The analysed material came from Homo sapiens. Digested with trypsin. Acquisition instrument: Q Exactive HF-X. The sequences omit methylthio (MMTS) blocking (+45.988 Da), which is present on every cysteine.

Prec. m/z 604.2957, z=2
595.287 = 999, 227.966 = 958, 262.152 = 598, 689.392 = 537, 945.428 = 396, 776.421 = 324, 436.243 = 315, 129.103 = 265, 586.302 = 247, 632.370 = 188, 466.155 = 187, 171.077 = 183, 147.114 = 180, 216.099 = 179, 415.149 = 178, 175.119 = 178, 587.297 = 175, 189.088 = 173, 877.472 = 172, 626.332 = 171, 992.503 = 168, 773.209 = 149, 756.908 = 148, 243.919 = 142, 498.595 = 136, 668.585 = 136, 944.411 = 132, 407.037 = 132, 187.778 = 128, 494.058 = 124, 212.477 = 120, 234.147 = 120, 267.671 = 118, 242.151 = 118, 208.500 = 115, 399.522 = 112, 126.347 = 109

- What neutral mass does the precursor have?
  A neutral mass of 1206.577 Da follows from (m/z − 1.00728) × 2.

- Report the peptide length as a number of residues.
  The peptide is 12 residues long.

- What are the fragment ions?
  y1 +K at 147.114; y2 +S at 234.147; y4 +TT at 436.243; y6 +PV at 632.370; y7 +G at 689.392; y8 +S at 776.421; y9 +T at 877.472; y10 +D at 992.503; b2 +QS at 216.099; y1-18 at 129.103; b4-17 at 415.149; p-18^2+ at 595.287

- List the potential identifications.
  QSDTSGPVTTSK [99%]

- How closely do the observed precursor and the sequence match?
  The theoretical m/z is 604.2937, which gives an error of +3.3 ppm.

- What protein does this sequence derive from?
  Huntingtin (HTT, P42858), residues 1212 to 1223.